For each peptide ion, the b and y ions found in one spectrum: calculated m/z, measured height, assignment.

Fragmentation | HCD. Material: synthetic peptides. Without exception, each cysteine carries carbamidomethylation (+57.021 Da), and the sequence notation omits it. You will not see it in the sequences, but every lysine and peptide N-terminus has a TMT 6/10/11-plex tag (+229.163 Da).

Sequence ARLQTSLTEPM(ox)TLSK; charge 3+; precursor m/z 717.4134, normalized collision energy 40
{229.158, 40} (b2 2+)
{285.700, 10} (b3 2+)
{301.207, 30} (b1)
{349.729, 30} (b4 2+)
{376.276, 380} (y1)
{400.253, 40} (b5 2+)
{412.741, 20} (y5 2+)
{443.769, 280} (b6 2+)
{457.308, 60} (b2)
{461.267, 70} (y6 2+)
{463.308, 1000} (y2)
{500.311, 220} (b7 2+)
{550.835, 280} (b8 2+)
{570.393, 40} (b3)
{576.392, 540} (y3)
{615.356, 360} (b9 2+)
{663.883, 130} (b10 2+)
{677.440, 570} (y4)
{698.451, 30} (b4)
{737.400, 20} (b11 2+)
{799.499, 30} (b5)
{824.475, 50} (y5)
{886.531, 130} (b6)
{921.528, 50} (y6)
{999.615, 90} (b7)
{1100.662, 90} (b8)
{1229.705, 260} (b9)

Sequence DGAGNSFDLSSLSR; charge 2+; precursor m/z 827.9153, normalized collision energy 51
{175.119, 1000} (y1)
{262.151, 230} (y2)
{345.197, 1000} (b1)
{375.235, 100} (y3)
{402.219, 680} (b2)
{462.267, 90} (y4)
{473.256, 640} (b3)
{530.277, 630} (b4)
{549.299, 60} (y5)
{627.310, 20} (y12 2+)
{644.320, 620} (b5)
{662.383, 170} (y6)
{731.352, 250} (b6)
{777.410, 10} (y7)
{878.421, 30} (b7)
{993.448, 180} (b8)

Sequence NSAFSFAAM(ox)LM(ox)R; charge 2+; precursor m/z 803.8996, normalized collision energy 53
{175.119, 900} (y1)
{344.213, 800} (b1)
{431.245, 930} (b2)
{502.282, 1000} (b3)
{649.351, 610} (b4)
{736.383, 630} (b5)
{883.451, 210} (b6)
{954.488, 130} (b7)
{1025.525, 30} (b8)

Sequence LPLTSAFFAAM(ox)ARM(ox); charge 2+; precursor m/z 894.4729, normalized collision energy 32
{343.254, 1000} (b1)
{440.307, 20} (b2)
{553.391, 60} (b3)
{654.439, 50} (b4)
{723.349, 50} (y13 2+)
{741.471, 30} (b5)
{811.950, 40} (b13 2+)
{829.370, 20} (y7)
{959.576, 40} (b7)
{976.438, 20} (y8)
{1047.475, 10} (y9)
{1106.645, 20} (b8)
{1134.507, 10} (y10)
{1177.682, 20} (b9)
{1235.555, 10} (y11)
{1248.719, 20} (b10)
{1445.692, 90} (y13)

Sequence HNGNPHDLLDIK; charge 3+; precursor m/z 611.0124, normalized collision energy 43
{184.118, 10} (b1 2+)
{241.140, 80} (b2 2+)
{269.650, 150} (b3 2+)
{326.672, 460} (b4 2+)
{367.229, 190} (b1)
{375.198, 120} (b5 2+)
{376.276, 400} (y1)
{443.728, 70} (b6 2+)
{481.272, 100} (b2)
{489.360, 490} (y2)
{501.241, 390} (b7 2+)
{538.294, 120} (b3)
{541.824, 10} (y7 2+)
{557.783, 40} (b8 2+)
{604.387, 280} (y3)
{652.336, 1000} (b4)
{671.839, 30} (b10 2+)
{717.471, 160} (y4)
{749.389, 30} (b5)
{830.555, 100} (y5)
{945.582, 120} (y6)
{1001.475, 10} (b7)
{1082.641, 10} (y7)
{1179.693, 10} (y8)

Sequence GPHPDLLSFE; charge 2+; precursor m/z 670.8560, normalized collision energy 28
{148.060, 100} (y1)
{287.192, 20} (b1)
{295.129, 220} (y2)
{367.195, 530} (b5 2+)
{382.161, 70} (y3)
{423.737, 1000} (b6 2+)
{480.279, 800} (b7 2+)
{495.245, 40} (y4)
{521.303, 510} (b3)
{523.795, 580} (b8 2+)
{597.329, 110} (b9 2+)
{733.383, 130} (b5)
{820.409, 100} (y7)
{846.467, 100} (b6)
{959.551, 130} (b7)
{1046.583, 80} (b8)